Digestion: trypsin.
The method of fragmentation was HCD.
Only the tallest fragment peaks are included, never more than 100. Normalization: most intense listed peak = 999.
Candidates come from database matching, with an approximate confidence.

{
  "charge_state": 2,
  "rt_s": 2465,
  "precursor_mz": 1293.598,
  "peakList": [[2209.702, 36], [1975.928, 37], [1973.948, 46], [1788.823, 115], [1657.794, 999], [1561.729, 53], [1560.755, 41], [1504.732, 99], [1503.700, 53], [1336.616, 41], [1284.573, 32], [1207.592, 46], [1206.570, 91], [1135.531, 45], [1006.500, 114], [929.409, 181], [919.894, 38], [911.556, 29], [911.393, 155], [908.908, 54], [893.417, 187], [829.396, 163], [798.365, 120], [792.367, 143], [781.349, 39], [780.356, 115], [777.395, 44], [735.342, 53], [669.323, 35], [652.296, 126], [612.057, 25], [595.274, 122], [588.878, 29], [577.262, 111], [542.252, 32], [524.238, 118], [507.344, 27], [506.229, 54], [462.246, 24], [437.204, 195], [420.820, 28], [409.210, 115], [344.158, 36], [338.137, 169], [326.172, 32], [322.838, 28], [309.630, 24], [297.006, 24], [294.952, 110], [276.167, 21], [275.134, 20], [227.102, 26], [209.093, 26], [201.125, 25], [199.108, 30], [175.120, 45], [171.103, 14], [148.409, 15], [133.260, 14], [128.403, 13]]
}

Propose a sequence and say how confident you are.
- EPEVSAGQMPGPAEAELTGGSEWTR, 99%

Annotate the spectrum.
175.120,y1
199.108,a2
209.093,b2-H2O
227.102,b2
276.167,y2
326.172,PEV internal
338.137,b3-H2O
344.158,SAGQ internal
437.204,b4-H2O
462.246,y3
524.238,b5-H2O
542.252,b5
595.274,b6-H2O
652.296,b7-H2O
735.342,y6
780.356,b8-H2O
781.349,b8-NH3
792.367,y7
798.365,b8
829.396,y16++
893.417,y8
911.393,b9-H2O
929.409,b9
1006.500,y9
1135.531,y10
1206.570,y11
1284.573,precursor-H2O++
1503.700,y14
1560.755,y15
1657.794,y16
1788.823,y17